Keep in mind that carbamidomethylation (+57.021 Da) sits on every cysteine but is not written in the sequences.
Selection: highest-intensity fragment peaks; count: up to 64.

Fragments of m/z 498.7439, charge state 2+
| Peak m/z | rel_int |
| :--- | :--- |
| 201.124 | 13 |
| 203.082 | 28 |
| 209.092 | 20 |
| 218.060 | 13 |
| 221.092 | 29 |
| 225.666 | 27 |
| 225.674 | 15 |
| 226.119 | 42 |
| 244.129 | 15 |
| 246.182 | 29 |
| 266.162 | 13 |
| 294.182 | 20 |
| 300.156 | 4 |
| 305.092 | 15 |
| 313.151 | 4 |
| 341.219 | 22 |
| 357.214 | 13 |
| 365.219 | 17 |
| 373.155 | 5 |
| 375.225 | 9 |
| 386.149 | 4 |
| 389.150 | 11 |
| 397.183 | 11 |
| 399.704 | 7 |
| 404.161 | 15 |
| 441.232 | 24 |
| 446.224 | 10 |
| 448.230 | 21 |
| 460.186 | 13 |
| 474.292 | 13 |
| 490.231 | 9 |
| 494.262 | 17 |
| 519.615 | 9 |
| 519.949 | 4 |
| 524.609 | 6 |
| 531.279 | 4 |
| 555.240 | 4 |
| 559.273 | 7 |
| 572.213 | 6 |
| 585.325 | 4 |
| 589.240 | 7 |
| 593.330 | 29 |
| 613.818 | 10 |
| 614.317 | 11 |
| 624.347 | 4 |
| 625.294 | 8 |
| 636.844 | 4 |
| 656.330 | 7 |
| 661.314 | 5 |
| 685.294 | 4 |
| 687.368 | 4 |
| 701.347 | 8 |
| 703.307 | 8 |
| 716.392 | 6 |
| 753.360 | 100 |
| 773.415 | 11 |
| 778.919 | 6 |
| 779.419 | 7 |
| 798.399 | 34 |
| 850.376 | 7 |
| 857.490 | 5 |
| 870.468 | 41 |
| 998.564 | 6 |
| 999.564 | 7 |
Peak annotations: 226.119 = b2-18; 244.129 = b2; 294.182 = y2; 300.156 = VEA internal; 365.219 = y3; 386.149 = b3-18; 389.150 = CVE internal; 404.161 = b3; 441.232 = y7(2+); 460.186 = CVEA internal; 490.231 = parent-17(2+); 494.262 = y4; 593.330 = y5; 685.294 = b6-18; 703.307 = b6; 753.360 = y6; 850.376 = b7
Best candidate: DKCVEAFK
Chance of being right: 99%
Modified residues: only the fixed ones | Formula: C43H69N11O14S | Theoretical neutral mass: 995.4746 Da | Explained intensity: 38% | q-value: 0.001 | Cleavage: one end was not made by the enzyme

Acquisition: The digest was prepared with trypsin. MS2 spectra: HCD, acquired on Orbitrap Exploris 480.